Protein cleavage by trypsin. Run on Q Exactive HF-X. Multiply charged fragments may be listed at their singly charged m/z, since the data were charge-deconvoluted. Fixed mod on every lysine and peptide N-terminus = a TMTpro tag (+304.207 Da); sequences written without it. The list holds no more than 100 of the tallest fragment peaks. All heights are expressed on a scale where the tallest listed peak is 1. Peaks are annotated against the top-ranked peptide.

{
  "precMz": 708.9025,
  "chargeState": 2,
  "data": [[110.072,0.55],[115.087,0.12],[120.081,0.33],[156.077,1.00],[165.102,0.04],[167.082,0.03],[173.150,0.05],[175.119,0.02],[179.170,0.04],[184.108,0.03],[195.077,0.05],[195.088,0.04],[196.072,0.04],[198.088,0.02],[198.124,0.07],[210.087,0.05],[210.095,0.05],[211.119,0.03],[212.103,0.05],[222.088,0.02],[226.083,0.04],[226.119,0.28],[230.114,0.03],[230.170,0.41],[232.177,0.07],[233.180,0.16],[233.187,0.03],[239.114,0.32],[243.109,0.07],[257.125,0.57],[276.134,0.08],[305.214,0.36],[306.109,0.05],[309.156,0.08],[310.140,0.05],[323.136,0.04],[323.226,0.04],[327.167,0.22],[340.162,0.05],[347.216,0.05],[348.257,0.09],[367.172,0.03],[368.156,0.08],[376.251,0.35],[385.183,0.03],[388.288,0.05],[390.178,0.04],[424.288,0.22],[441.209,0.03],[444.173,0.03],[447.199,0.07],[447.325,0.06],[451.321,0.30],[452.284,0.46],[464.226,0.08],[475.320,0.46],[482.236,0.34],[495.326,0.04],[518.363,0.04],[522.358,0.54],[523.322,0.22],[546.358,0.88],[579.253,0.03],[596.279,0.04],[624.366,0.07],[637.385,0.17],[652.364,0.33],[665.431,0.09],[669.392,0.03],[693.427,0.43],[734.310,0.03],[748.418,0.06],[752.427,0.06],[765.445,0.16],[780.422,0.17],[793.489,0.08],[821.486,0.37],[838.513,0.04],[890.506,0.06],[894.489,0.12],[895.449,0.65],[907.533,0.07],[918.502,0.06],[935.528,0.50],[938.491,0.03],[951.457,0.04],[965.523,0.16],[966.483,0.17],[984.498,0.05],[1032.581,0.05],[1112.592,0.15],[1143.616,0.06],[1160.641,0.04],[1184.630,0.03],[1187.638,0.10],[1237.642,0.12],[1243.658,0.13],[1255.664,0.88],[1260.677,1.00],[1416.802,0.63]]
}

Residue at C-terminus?
Lysine, symbol K.

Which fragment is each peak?
451.321 (y1 +K) | 522.358 (y2 +A) | 637.385 (y3 +D) | 765.445 (y4 +Q) | 894.489 (y5 +E) | 965.523 (y6 +A) | 452.284 (b1 +F) | 523.322 (b2 +A) | 652.364 (b3 +E) | 780.422 (b4 +Q) | 895.449 (b5 +D) | 966.483 (b6 +A) | 748.418 (y4-NH3) | 424.288 (a1) | 495.326 (a2) | 624.366 (a3) | 752.427 (a4) | 938.491 (a6) | 1416.802 (precursor) | 444.173 (internal AEQD) | 120.081 (immonium F) | 305.214 (tag ion)

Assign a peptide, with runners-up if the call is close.
FAEQDAK (prob. 0.99)